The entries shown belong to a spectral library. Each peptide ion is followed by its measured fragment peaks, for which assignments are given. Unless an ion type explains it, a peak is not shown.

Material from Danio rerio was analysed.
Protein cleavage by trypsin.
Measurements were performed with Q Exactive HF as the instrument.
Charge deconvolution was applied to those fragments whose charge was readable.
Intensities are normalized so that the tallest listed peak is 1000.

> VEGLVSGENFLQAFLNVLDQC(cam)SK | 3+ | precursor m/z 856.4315
201.12|361 <a2>
229.12|453 <b2>
286.14|237 <b3>
300.16|668 <internal EGL>
313.19|437 <internal LQA>
371.23|251 <a4>
399.22|212 <b4>
522.24|207 <y4>
637.26|481 <y5>
750.35|644 <y6>
849.42|601 <y7>
963.46|1000 <y8>
1032.51|410 <b10>
1076.56|897 <y9>
1223.61|381 <y10>
Estimated probability: 0.99